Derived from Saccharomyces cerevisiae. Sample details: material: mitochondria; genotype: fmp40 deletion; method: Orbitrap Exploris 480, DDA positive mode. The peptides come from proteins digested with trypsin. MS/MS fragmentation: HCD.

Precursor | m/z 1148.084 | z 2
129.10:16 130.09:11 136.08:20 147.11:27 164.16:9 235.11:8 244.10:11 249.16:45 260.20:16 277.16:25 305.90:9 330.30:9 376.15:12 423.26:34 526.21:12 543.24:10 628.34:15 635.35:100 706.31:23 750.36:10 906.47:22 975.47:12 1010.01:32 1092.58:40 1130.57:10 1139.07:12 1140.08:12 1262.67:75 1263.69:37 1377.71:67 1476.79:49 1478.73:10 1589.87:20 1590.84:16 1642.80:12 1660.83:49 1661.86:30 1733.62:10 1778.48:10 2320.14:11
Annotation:
y1-H2O: 129.10
y1-NH3: 130.09
Imm-Y: 136.08
y1: 147.11
int EN: 244.10
a2: 249.16
y2: 260.20
b2: 277.16
int PDY: 376.15
y3: 423.26
y5: 635.35
b6: 706.31
y7: 906.47
y18^2: 1010.01
y9: 1092.58
prec-H2O^2: 1139.07
y11: 1262.67
y12: 1377.71
y13: 1476.79
y14: 1589.87
b15-H2O: 1642.80
b15: 1660.83
Candidate: YIGENELVDGISVRDPDYLK [99%]
Matched intensity: 75% | Backbone bonds with an ion: 11 of 19 | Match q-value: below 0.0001 | Protein match: MICOS subunit MIC26 (MIC26, P50087) | Position in protein: 51-70 | Precursor neutral mass: 2294.153 Da